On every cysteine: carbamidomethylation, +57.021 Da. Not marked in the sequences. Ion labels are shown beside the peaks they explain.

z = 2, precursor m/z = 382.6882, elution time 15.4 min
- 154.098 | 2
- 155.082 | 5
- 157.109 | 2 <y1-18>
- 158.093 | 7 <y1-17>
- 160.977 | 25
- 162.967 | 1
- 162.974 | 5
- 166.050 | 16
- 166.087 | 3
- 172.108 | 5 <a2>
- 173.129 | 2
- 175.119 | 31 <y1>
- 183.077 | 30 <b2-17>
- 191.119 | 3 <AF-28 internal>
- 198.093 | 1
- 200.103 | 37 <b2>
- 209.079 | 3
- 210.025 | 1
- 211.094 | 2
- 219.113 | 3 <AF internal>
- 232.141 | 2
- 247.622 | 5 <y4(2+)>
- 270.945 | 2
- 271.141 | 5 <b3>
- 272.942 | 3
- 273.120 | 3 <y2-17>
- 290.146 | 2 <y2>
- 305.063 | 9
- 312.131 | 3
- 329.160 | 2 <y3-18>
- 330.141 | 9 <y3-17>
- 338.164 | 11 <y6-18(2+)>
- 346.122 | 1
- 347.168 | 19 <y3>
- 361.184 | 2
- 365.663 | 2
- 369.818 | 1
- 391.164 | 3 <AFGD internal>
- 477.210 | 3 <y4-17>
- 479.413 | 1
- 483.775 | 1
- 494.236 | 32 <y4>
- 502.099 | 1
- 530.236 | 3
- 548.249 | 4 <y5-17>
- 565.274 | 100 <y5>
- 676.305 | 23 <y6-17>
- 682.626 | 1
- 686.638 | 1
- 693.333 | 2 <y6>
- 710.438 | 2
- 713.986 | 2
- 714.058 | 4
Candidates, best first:
1. AQAFGDR	high
Modifications: none
Elemental formula: C32H49N11O11
Calculated mass: 763.3613 Da
Share of listed intensity explained: 75%
Bond coverage: 6 of 6
Source protein: Apolipoprotein E (Apoe, P08226)
Location: 217-223

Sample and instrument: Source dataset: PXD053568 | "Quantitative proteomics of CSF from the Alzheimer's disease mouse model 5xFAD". Sample origin: Mus musculus. Sample details: material: cerebrospinal fluid. Protease used: trypsin. Data were collected with HCD fragmentation on Q Exactive HF.